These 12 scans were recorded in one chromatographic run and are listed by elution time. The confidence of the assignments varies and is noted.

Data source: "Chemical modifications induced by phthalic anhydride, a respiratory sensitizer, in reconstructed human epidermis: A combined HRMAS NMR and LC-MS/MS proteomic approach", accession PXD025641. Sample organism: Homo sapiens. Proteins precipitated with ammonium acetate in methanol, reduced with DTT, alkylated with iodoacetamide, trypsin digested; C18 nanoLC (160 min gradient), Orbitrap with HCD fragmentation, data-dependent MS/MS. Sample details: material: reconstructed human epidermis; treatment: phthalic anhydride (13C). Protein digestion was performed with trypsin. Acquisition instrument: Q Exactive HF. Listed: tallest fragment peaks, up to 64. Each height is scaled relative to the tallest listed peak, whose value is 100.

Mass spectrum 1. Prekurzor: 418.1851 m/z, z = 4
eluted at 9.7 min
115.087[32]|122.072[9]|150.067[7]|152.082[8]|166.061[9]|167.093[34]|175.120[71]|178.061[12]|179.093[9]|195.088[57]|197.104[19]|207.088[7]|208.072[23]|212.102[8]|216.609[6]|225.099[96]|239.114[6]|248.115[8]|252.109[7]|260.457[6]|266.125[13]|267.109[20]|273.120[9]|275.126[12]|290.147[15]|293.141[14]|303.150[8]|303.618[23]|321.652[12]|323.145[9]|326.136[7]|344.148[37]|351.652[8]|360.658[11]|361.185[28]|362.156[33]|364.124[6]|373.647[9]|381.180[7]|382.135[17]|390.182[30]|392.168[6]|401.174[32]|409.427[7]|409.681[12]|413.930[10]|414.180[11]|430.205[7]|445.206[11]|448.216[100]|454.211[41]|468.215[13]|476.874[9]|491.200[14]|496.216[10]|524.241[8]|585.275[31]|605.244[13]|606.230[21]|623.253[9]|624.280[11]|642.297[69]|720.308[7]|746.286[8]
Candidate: SHHEDRAGHGHSADR as its M+1 isotope [probable, 90%]
Calculated monoisotopic mass: 1667.7261 Da; Observed mass: 1668.711 Da (M+1 peak)
Assigned peaks: internal GH-CO 167.093; y1 175.120; internal GH 195.088; a2 197.104; b2-H2O 207.088; b2 225.099; internal HE-CO 239.114; internal GHG 252.109; y7 3+ 260.457; internal AGH 266.125; internal HE 267.109; y2-NH3 273.120; internal HH 275.126; y2 290.147; y5 2+ 293.141; b5 2+ 303.618; y6 2+ 321.652; internal AGHG 323.145; b3-H2O 344.148; y3 361.185; b3 362.156; internal HED-H2O 364.124; y7-H2O 2+ 381.180; internal HED 382.135; y7 2+ 390.182; y4-H2O 430.205; y9-H2O 2+ 445.206; y4 448.216; y9 2+ 454.211; b4 491.200; y5 585.275; b5 606.230; y6 642.297

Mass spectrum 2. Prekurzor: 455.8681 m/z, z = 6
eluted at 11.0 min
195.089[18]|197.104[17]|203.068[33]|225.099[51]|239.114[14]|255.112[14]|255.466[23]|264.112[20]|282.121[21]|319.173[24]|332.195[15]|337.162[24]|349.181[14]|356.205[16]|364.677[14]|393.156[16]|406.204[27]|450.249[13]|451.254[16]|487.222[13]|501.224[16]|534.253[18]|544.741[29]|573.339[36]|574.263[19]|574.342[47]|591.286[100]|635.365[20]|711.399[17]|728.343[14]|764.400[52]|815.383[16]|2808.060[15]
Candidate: SGHSGSHHSHTTSQ(+0.98)GRSDASHGQSGSR [uncertain, 55%]; SGHSGSHHSHTTSQGRSDASHGQSGSR as its M+1 isotope [outside chance, 35%]
Either deamidation, or the instrument picked a heavier isotope.
Observed mass: 2729.165 Da
Assigned peaks for the first candidate: y4-NH3 2+ 195.089; internal HS-CO 197.104; internal SD 203.068; internal HS 225.099; internal HT 239.114; b3-H2O 264.112; b3 282.121; y3 319.173; y7 2+ 364.677; y4 406.204; y10 2+ 501.224; y11 2+ 544.741; y6-NH3 574.263; y6 591.286; y7 728.343; y8 815.383

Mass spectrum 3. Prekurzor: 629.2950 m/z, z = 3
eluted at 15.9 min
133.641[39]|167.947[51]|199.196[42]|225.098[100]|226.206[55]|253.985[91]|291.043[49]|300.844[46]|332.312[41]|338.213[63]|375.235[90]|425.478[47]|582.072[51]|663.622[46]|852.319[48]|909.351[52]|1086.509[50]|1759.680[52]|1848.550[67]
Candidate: HSGSRHHEASTHADISR as its M+1 isotope [outside chance, 35%]
Observed mass: 1884.863 Da (M+1 peak)
Assigned peaks: b2 225.098; y3 375.235; y10 1086.509

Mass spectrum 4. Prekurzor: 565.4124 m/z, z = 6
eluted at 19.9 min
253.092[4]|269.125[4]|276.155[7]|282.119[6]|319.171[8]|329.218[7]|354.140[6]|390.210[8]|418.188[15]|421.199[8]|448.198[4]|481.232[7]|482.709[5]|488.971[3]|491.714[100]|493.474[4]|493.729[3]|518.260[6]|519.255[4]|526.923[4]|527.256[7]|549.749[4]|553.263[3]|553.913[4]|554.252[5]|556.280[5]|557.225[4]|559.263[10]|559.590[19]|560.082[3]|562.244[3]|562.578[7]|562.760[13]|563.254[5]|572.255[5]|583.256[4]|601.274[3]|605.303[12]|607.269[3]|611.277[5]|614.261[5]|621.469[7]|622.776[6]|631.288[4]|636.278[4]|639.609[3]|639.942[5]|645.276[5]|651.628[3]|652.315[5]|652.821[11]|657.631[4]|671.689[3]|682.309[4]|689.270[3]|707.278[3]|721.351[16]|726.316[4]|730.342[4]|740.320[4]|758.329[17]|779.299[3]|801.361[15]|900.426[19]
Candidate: QRSSHSESSDSEVHSEASPTHSGHTHSQAGSR as its M+1 isotope [uncertain, 50%]; Q(+0.98)RSSHSESSDSEVHSEASPTHSGHTHSQAGSR [uncertain, 40%]
Either deamidation, or the instrument picked a heavier isotope.
Observed mass: 3386.431 Da (M+1 peak)
Assigned peaks for the first candidate: internal HSG 282.119; y3 319.171; internal HSE 354.140; y4 390.210; y12 3+ 421.199; y5 518.260; y10 2+ 519.255; y11-NH3 2+ 554.252; p-H2O 6+ 562.244; y11 2+ 562.760; y6 605.303; b17 3+ 614.261; y12-NH3 2+ 622.776; y12 2+ 631.288; y19 3+ 657.631; y14-H2O 2+ 721.351; y14 2+ 730.342

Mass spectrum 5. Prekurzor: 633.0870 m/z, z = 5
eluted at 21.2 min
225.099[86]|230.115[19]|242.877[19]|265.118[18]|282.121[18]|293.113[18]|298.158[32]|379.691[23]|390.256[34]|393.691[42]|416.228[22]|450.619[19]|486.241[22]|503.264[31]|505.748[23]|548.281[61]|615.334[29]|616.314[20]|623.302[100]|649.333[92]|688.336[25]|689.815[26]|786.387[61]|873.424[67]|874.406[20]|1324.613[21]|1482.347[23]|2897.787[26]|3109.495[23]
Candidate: GRQGSHYEQ(+0.98)SVDRSGHSGSHHSHTTSQGR as its M+1 isotope [uncertain, 50%]; GRQGSHYEQSVDRSGHSGSHHSHTTSQGR as its M+2 isotope [outside chance, 35%]
Either deamidation, or the instrument picked a heavier isotope.
Observed mass: 3160.399 Da (M+1 peak)
Assigned peaks for the first candidate: internal SH 225.099; internal YE-CO 265.118; internal GSH 282.121; internal YE 293.113; b7 2+ 393.691; b5 486.241; y9 2+ 505.748; y5 548.281; b6 623.302; y6 649.333; y13 2+ 689.815; y7 786.387; y8 873.424

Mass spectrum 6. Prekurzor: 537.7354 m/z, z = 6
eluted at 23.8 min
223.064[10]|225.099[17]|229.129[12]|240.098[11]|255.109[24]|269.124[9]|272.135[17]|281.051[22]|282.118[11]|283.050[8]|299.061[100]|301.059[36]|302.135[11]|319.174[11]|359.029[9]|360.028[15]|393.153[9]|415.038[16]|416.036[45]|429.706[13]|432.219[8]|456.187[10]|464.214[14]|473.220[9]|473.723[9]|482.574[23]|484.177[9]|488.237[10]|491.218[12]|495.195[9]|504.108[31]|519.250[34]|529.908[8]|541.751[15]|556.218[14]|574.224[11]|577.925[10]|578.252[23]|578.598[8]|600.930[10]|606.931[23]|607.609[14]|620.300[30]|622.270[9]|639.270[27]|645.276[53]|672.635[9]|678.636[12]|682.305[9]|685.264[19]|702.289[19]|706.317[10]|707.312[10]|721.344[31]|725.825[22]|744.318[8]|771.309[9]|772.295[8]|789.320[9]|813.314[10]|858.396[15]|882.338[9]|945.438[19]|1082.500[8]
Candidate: GGRQGSHYEQ(+0.98)SVDSSGHSGSHHSHTTSQER as its M+1 isotope [outside chance, 35%]; GGRQ(+0.98)GSHYEQSVDSSGHSGSHHSHTTSQER as its M+1 isotope [outside chance, 35%]; GGRQGSHYEQSVDSSGHSGSHHSHTTSQER as its M+2 isotope [outside chance, 20%]
Either deamidation, or the instrument picked a heavier isotope.
Observed mass: 3220.369 Da (M+1 peak)
Assigned peaks for the first candidate: b6 2+ 272.135; internal GSH 282.118; y5-NH3 2+ 302.135; y7 2+ 429.706; y3 432.219; y8-H2O 2+ 464.214; y8 2+ 473.220; y8 2+ isotope 473.723; y4 519.250; y14 3+ 529.908; y9 2+ 541.751; y16 3+ 577.925; y17 3+ 606.931; y5 620.300; y18 3+ 645.276; y12 2+ 682.305; y20 3+ 707.312; y6 721.344; y13 2+ 725.825; y7 858.396; y8 945.438; y9 1082.500

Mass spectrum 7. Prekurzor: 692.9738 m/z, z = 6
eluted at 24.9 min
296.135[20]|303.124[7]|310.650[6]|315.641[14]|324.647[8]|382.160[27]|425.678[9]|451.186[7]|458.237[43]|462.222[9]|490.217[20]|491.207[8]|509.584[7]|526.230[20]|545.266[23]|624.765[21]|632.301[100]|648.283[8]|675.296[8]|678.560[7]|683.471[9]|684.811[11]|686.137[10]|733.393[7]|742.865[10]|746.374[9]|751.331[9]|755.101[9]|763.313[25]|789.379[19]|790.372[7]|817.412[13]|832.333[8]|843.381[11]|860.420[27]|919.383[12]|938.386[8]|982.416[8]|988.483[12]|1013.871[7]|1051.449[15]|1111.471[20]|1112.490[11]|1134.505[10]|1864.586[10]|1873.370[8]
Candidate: ASHGHSADSSRQSGTHHTESSSHGQAVSSHEQ(+0.98)ARSSPGER as its M+1 isotope [uncertain, 40%]; ASHGHSADSSRQSGTHHTESSSHGQAVSSHEQARSSPGER as its M+2 isotope [outside chance, 10%]; ASHGHSADSSRQ(+0.98)SGTHHTESSSHGQAVSSHEQARSSPGER as its M+1 isotope [outside chance, 5%]; ASHGHSADSSRQSGTHHTESSSHGQ(+0.98)AVSSHEQARSSPGER as its M+1 isotope [outside chance, 5%]
Either deamidation, or the instrument picked a heavier isotope.
Observed mass: 4151.799 Da (M+1 peak)
Assigned peaks for the first candidate: b3 296.135; b7-H2O 2+ 315.641; b7 2+ 324.647; b8 2+ 382.160; b9 2+ 425.678; y4 458.237; a5 462.222; b5 490.217; y5 545.266; y6 632.301; b7 648.283; b8 763.313; b9-H2O 832.333; y9 988.483

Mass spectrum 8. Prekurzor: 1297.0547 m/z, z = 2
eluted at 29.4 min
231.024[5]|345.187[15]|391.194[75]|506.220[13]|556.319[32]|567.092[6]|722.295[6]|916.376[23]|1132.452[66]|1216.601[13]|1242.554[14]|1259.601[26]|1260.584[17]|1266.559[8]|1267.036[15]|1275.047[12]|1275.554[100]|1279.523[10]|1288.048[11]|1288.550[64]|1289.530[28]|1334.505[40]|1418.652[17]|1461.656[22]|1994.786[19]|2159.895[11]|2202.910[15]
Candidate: TSRPR(+0.98)GSSVSQDSDSEGHSEDSER [outside chance, 35%]; TSR(+0.98)PRGSSVSQDSDSEGHSEDSER [outside chance, 5%]
Same sequence; the site is what is uncertain.
Observed mass: 2592.095 Da
Assigned peaks for the first candidate: b3 345.187; y3 391.194; y4 506.220; y6 722.295; y8 916.376; y10 1132.452; b12 1259.601; p-H2O 2+ 1288.048; p-NH3 2+ 1288.550; y12 1334.505; b14 1461.656; y19 1994.786; b21 2202.910

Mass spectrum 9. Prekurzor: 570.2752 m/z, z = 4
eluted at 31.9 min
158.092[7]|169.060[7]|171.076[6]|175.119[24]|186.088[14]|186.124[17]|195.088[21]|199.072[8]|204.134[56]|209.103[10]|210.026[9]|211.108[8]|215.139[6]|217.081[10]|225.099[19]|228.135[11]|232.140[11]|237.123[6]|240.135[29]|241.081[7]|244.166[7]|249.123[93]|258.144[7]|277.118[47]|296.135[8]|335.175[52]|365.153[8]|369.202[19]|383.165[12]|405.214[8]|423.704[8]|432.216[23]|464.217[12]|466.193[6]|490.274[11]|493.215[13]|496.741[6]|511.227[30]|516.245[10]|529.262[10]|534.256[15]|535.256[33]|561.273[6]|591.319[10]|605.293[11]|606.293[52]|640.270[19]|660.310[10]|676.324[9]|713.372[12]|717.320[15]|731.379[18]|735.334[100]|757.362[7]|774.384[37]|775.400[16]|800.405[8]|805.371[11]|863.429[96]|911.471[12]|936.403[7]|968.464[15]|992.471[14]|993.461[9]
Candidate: HSASQEGQDTIRGHPGSSRGGR as its M+1 isotope [probable, 85%]
Calculated monoisotopic mass: 2276.0755 Da; Observed mass: 2277.072 Da (M+1 peak)
Assigned peaks: y1-NH3 158.092; y1 175.119; b2 225.099; y2 232.140; b3 296.135; b4-H2O 365.153; b4 383.165; b5-H2O 493.215; b5 511.227; b6 640.270

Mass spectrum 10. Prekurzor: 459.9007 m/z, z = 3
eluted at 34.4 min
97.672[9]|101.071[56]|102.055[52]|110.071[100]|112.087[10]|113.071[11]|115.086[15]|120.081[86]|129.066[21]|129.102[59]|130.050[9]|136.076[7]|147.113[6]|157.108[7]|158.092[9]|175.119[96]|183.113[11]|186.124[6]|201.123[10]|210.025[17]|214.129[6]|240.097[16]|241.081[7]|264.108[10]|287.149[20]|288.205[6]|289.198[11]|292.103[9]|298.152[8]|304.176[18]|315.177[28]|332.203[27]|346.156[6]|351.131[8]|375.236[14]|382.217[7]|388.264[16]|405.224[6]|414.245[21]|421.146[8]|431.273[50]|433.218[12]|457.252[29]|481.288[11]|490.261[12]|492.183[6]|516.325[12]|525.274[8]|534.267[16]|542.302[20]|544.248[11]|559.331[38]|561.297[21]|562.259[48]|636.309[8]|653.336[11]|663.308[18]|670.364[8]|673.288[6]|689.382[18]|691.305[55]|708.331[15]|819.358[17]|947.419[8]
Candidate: FREEEQQVR(+0.98)R [probable, 90%]
Calculated monoisotopic mass: 1376.6797 Da; Observed mass: 1376.680 Da
Assigned peaks: immonium Q 101.071; immonium E 102.055; immonium R-NH3 112.087; immonium F 120.081; y1-H2O 157.108; y1-NH3 158.092; y1 175.119; b2-NH3 287.149; b2 304.176; y2-NH3 315.177; y2 332.203; b5 2+ 346.156; a3 405.224; y3-NH3 414.245; y3 431.273; b3 433.218; a4 534.267; y4-NH3 542.302; b4-H2O 544.248; y4 559.331; b4 562.259; a5 663.308; y5-NH3 670.364; b5-H2O 673.288; b5 691.305; b6 819.358; b7 947.419

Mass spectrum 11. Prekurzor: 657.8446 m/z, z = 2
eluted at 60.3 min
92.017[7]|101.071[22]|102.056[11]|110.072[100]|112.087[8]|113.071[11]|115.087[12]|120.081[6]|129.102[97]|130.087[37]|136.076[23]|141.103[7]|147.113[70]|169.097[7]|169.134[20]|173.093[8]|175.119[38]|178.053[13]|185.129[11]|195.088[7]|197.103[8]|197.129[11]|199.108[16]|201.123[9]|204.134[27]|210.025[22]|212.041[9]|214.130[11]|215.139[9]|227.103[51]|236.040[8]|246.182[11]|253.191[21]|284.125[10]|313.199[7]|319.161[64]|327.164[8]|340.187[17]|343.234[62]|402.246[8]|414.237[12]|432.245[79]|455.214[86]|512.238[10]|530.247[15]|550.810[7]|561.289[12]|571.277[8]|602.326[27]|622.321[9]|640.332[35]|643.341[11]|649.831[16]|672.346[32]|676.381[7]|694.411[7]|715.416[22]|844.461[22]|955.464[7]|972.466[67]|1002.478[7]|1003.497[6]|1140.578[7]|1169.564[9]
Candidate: GRVPFN(+0.98)GQDPVK [probable, 95%]
Calculated monoisotopic mass: 1313.6728 Da; Observed mass: 1313.675 Da
Assigned peaks: immonium Q 101.071; immonium R-NH3 112.087; immonium F 120.081; y1-H2O 129.102; y1-NH3 130.087; y1 147.113; b2-NH3 197.103; b2 214.130; y2 246.182; b3 313.199; y3 343.234; y6 643.341; b6 672.346

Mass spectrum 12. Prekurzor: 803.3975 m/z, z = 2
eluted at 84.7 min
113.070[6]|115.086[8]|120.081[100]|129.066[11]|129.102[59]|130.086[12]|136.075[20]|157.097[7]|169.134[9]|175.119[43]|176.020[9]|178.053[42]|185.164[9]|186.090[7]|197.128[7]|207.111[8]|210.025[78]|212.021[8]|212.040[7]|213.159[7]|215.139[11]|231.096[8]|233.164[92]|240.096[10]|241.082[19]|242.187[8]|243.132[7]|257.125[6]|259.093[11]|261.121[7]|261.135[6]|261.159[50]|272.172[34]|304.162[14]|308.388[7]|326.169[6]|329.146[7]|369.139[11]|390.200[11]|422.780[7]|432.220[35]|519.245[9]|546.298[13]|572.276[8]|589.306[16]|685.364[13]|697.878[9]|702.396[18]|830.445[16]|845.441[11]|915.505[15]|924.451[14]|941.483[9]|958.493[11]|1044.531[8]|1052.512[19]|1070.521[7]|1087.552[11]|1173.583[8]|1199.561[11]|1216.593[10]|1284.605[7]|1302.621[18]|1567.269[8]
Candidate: FLEEEQQLR(+0.98)QER [probable, 85%]
Calculated monoisotopic mass: 1604.7794 Da; Observed mass: 1604.780 Da
Assigned peaks: immonium F 120.081; y1 175.119; internal LE-CO 215.139; internal EE-CO 231.096; a2 233.164; internal EE-H2O 241.082; internal LE 243.132; internal QQ 257.125; internal EE 259.093; b2 261.159; y2 304.162; b3 390.200; y3 432.220; b4 519.245; y4-NH3 572.276; y4 589.306; y5-NH3 685.364; y5 702.396; y6 830.445; y7-NH3 941.483; y7 958.493; y8-NH3 1070.521; y8 1087.552; y9-NH3 1199.561; y9 1216.593; b10-H2O 1284.605; b10 1302.621